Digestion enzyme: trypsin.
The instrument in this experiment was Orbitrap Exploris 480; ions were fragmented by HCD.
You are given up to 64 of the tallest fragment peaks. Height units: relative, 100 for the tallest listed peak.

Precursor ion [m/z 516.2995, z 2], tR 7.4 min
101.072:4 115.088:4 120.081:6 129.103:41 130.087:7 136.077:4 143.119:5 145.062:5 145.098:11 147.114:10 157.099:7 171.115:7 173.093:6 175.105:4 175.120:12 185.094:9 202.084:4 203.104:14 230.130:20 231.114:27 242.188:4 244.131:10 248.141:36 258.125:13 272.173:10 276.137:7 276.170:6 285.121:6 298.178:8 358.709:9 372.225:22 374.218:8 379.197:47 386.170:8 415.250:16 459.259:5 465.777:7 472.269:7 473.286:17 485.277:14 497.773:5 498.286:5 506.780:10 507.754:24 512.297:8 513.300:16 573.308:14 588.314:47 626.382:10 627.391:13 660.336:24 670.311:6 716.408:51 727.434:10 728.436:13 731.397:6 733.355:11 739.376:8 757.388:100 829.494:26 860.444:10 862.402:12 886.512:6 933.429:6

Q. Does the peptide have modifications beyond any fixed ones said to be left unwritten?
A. Nope.

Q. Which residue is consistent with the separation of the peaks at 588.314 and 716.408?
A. The residue matching the gap of 128.094 is lysine (K), residue mass 128.095.

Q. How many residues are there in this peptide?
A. Number of residues: 9.

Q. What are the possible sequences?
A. TTIKDVAQR
Match confidence: very strong
Alternative assignments: none

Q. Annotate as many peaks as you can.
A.
mz,ion
175.12,y1+
374.22,y3+
473.29,y4+
588.31,y5+
716.41,y6+
358.71,y6++
829.49,y7+
415.25,y7++
465.78,y8++
203.10,b2+
185.09,b2-H2O+
298.18,b3-H2O+
101.07,immonium Q
Probable co-eluting peptide: QFPSGGSPQK (2+, m/z 516.76): y1+ 147.11, b2+ 276.14, y3+ 372.23, y4+ 459.26, y7+ 660.34, y8+ 757.39